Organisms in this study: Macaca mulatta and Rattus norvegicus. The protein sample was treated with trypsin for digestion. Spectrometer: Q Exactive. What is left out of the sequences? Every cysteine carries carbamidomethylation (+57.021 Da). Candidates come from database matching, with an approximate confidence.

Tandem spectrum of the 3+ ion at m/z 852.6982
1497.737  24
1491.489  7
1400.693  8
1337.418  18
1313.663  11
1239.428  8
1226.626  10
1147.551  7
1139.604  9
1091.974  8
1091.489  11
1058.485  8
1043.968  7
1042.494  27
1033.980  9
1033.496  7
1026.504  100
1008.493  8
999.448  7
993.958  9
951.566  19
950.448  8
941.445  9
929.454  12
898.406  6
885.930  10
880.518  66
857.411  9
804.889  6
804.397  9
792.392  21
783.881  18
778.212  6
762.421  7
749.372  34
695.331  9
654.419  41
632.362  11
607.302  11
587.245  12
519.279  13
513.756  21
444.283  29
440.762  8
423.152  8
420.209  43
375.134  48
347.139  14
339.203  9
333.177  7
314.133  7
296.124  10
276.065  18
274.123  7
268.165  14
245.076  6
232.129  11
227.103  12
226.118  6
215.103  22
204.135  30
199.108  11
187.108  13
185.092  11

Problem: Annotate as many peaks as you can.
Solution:
204.135,y2 +GK
333.177,y3 +E
420.209,y4 +S
519.279,y5 +V
632.362,y6 +L
792.392,y7 +C
929.454,y8 +H
1026.504,y9 +P
513.756,y9 2+
1226.626,y11 +SL
1313.663,y12 +S
1400.693,y13 +S
1497.737,y14 +P
749.372,y14 2+
999.448,y18 2+
1091.489,y20 2+ +PS
215.103,b2 +VD
375.134,b3 +C
1008.493,y9-H2O
783.881,y15-H3PO4 2+
857.411,y16-H3PO4 2+
885.930,y17-H3PO4 2+
950.448,y18-H3PO4 2+
993.958,y19-H3PO4 2+
1042.494,y20-H3PO4 2+
187.108,a2
347.139,a3
185.092,PS internal
274.123,CL internal
276.065,DC internal
296.124,PSE-H2O internal
314.133,PSE internal
607.302,PHCLV internal

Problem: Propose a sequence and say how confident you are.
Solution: VDCPSEGFS(+79.97)PSSSLPHCLVSEGK
Confidence: 99%

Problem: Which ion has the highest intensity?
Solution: m/z 1026.504, ion y9, the last 9 residues (PHCLVSEGK), charge 1+.

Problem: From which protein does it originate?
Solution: Ankyrin 2 (ANK2, F7H4E8, Macaca mulatta), residues 2833 to 2855; the same sequence is also encoded elsewhere (other genes: 1).

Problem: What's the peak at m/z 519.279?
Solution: m/z 519.279 corresponds to y5, i.e. the last 5 residues (VSEGK), charge 1+.